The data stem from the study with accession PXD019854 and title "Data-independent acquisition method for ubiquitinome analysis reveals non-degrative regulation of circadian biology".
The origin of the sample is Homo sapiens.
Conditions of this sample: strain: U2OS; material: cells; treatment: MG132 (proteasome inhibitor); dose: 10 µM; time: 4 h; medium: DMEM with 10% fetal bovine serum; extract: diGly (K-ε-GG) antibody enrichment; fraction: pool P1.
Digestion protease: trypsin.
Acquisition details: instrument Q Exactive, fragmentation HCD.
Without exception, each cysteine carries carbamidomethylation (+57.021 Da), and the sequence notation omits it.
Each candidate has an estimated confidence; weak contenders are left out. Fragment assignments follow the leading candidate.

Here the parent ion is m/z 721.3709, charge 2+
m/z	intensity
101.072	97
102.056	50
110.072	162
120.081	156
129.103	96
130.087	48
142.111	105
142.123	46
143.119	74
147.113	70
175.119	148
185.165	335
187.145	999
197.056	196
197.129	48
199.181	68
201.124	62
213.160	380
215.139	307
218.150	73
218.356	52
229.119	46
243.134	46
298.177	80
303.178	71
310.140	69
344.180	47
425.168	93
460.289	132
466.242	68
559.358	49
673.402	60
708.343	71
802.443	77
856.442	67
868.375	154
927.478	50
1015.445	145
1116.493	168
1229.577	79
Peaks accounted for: 101.072: Q immonium, 120.081: F immonium, 175.119: y1, 185.165: a2, 213.160: b2, 303.178: y3, 466.242: y4, 708.343: y6, 868.375: y7, 1015.445: y8, 1116.493: y9, 1229.577: y10
Suggested sequence: VLLTFCNQYGAR
P(correct): 0.99
Modifications: only the fixed ones
Chemical formula: C64H100N18O18S
Monoisotopic mass: 1440.7184 Da
Precursor error: +6.2 ppm
Matched intensity: 36%
Bonds covered: 8 of 11
Protein match: Rho family-interacting cell polarization regulator 1 (RIPOR1, Q6ZS17)
Position in protein: 992-1003
Protein's organism: Homo sapiens
Observed mass: 1440.727 Da
Residues the ladder does not order: V1-L2, N7-Q8, G10-A11